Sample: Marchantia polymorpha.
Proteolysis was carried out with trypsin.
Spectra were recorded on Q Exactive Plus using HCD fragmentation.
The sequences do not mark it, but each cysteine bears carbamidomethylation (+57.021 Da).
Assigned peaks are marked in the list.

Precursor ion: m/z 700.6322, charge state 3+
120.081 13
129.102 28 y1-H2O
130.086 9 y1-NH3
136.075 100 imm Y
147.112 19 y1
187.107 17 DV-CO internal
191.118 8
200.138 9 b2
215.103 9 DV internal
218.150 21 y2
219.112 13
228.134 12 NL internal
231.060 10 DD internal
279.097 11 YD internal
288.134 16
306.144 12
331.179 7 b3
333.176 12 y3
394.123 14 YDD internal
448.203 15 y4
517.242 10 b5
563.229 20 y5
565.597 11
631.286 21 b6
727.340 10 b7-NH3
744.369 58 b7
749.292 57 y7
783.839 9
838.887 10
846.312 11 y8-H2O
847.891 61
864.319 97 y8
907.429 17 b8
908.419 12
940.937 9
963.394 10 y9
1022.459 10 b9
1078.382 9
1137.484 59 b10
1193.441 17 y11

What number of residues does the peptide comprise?
Peptide length = 19 residues.

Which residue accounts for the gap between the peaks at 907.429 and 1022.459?
That is a gap of 115.030, so it matches aspartate (D) (residue mass 115.027).

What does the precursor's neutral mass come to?
By the relation M = (m/z − 1.00728) × 3, M is 2098.875 Da.

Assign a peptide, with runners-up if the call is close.
KAMGENLYDDVDGEDDDAK, probability 0.99

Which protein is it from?
NIF system FeS cluster assembly NifU C-terminal domain-containing protein (AXG93_3544s1000, A0A176VPP8), residues 251 to 269.